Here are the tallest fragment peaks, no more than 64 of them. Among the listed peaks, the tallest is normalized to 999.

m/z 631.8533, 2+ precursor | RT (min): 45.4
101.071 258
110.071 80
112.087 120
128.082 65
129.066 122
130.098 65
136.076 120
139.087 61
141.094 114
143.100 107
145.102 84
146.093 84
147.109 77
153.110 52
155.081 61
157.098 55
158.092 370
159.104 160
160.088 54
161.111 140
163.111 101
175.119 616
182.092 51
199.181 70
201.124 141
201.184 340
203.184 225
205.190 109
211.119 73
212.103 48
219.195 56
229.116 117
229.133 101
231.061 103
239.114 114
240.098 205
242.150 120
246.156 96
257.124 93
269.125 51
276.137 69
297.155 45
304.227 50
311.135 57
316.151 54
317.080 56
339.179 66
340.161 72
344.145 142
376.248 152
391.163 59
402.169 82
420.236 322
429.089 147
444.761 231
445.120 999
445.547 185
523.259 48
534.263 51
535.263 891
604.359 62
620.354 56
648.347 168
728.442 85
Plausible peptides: {"[iTRAQ8plex]-DDLLQQAR": "high"}
PTMs: an iTRAQ 8-plex tag on the N-terminus
Formula: C46[13C]7H91N16[15N]O18
Calculated monoisotopic mass: 1261.6933 Da
Precursor error: -1.0 ppm
Share of listed intensity explained: 33%
Bonds covered: 5 of 7
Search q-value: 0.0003
Protein: E3 ubiquitin-protein ligase AMFR (Amfr, A0A0G2K437)
Location: 714-721
Fragment ions:
101.07,imm Q
112.09,imm R-17
158.09,y1-17
175.12,y1
229.13,y2-17
246.16,y2
420.24,b1
535.26,b2
620.35,a3
648.35,b3
728.44,y6

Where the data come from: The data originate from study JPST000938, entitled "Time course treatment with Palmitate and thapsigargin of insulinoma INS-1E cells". Sample: Rattus rattus. Recorded for this sample: material: INS-1E insulinoma cells; strain: INS-1E. The protease used was trypsin. Fragment spectra were generated by HCD and measured on LTQ Orbitrap Velos.